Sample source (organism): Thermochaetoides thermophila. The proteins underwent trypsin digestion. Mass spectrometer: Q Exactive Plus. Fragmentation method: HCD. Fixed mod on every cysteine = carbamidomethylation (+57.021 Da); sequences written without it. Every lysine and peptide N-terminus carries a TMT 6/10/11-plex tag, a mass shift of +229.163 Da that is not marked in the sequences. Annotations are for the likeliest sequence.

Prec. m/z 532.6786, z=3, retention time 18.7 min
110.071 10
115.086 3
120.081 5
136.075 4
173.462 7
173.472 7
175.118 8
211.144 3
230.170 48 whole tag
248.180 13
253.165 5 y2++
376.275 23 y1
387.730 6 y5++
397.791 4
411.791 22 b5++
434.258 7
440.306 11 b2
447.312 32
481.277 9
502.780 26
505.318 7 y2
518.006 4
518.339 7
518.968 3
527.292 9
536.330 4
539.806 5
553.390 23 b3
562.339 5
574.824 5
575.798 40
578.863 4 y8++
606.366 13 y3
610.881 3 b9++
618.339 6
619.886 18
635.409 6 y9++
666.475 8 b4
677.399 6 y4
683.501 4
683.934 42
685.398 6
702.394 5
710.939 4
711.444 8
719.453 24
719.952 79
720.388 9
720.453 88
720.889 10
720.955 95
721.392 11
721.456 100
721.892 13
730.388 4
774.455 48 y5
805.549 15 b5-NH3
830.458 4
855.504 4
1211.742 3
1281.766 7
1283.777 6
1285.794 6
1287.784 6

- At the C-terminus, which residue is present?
  Lysine (K).

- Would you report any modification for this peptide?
  No, none to report.

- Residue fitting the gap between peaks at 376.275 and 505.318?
  The gap amounts to 129.043; the matching residue is glutamate (E) at residue mass 129.043.

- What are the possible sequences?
  PLILRPATEK
ID confidence: very strong, 99%

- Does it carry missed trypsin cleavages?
  The peptide contains none.